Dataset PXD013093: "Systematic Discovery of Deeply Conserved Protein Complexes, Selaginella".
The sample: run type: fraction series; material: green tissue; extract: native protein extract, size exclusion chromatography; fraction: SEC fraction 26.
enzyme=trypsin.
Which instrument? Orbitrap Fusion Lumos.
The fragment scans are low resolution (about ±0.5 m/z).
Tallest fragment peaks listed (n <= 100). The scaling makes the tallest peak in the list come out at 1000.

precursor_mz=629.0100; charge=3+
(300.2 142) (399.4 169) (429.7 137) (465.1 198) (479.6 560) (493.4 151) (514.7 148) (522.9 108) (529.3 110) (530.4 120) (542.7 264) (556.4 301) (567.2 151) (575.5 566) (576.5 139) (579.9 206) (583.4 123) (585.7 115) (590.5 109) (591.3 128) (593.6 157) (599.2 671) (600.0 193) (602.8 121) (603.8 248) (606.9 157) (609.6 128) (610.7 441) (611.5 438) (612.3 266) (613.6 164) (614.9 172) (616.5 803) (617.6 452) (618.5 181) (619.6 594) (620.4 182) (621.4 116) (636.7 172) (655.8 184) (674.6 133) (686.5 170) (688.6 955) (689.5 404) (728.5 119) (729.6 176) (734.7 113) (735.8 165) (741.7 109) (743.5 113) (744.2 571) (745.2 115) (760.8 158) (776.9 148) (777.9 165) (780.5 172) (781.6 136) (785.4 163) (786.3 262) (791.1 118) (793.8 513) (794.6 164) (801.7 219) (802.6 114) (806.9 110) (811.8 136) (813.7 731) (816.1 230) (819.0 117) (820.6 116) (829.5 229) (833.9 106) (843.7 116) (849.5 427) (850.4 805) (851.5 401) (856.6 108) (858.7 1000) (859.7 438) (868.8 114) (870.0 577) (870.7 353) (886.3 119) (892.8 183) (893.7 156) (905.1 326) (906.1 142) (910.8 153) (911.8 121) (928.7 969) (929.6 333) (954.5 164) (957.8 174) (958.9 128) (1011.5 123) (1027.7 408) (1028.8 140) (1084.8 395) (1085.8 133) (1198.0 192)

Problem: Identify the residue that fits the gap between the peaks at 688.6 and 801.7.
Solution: The match is leucine or isoleucine (L/I): gap 113.1, residue mass 113.1.

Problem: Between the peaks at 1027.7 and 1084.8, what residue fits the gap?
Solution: gap=57.1; residue=glycine (G); residue mass=57.0

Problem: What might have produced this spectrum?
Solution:
  GELVSDDLVVGIIDEAIK (confidence 99%)

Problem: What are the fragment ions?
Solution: 575.5 = y5; 688.6 = y6; 801.7 = y7; 858.7 = y8; 957.8 = y9; 479.6 = y9++; 585.7 = y11++; 744.2 = y14++; 793.8 = y15++; 850.4 = y16++; 300.2 = b3; 399.4 = b4; 829.5 = b8; 928.7 = b9; 465.1 = b9++; 1027.7 = b10; 514.7 = b10++; 1084.8 = b11; 813.7 = b16++; 870.0 = b17++; 583.4 = b6-H2O; 576.5 = y5 iso1; 689.5 = y6 iso1; 802.6 = y7 iso1; 859.7 = y8 iso1; 929.6 = b9 iso1; 958.9 = y9 iso1; 1028.8 = b10 iso1; 1085.8 = b11 iso1

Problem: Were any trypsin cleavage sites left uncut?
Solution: None were missed.

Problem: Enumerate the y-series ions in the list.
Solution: y5, y6, y7, y8, y9, y11, y14, y15 and y16.

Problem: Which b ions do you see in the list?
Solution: b3, b4, b8, b9, b10, b11, b16 and b17.

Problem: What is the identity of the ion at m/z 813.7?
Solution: You are looking at b16++ at m/z 813.7, which corresponds to the first 16 residues (GELVSDDLVVGIIDEA), charge 2+.